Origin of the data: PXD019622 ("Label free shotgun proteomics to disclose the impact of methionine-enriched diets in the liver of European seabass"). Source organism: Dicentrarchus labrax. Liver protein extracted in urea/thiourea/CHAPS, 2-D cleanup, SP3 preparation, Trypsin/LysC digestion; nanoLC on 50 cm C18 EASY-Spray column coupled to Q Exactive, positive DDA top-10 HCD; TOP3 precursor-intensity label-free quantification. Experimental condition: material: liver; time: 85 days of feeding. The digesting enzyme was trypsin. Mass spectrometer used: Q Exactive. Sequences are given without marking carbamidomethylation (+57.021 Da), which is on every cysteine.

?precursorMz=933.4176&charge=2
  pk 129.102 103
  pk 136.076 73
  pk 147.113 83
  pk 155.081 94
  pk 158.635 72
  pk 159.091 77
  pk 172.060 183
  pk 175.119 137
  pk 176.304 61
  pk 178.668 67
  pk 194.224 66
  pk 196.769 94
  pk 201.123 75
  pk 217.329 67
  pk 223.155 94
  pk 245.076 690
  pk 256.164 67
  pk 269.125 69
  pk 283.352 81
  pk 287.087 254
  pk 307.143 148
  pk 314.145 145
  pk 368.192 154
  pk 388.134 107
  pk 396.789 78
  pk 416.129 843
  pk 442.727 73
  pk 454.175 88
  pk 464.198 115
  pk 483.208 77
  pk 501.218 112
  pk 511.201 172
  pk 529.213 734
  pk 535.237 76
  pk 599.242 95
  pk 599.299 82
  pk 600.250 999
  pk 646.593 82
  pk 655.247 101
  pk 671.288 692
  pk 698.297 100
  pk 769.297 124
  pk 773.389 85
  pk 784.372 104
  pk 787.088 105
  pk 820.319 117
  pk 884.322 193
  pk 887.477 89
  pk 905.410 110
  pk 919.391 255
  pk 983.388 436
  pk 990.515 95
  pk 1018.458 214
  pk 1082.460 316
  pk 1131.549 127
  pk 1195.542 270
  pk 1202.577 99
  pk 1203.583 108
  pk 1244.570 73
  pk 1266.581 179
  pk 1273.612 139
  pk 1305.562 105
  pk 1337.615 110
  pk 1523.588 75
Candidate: [Acetyl]-EDEIAALVVDNGSGM[Oxidation]CK, probability 0.99
Mods: acetylation on the N-terminus and oxidation on M15
Bond coverage: 15 of 16
Neutral mass: 1864.821 Da
Order not shown by the fragments: G12-S13
Annotated peaks:
y1: 147.113
y2: 307.143
y3: 454.175
y4: 511.201
y6: 655.247
y7: 769.297
y8: 884.322
y9: 983.388
y10: 1082.460
y11: 1195.542
y12: 1266.581
y13: 1337.615
b1: 172.060
b2: 287.087
b3: 416.129
b4: 529.213
b5: 600.250
b6: 671.288
b7: 784.372
y1-H2O: 129.102
y8-CH4SO: 820.319
y9-CH4SO: 919.391
y10-CH4SO: 1018.458
y11-CH4SO: 1131.549
y12-CH4SO: 1202.577
y13-CH4SO: 1273.612
a3: 388.134
a4: 501.218
DE internal: 245.076
IAA internal: 256.164
y12-CH4SO isotope: 1203.583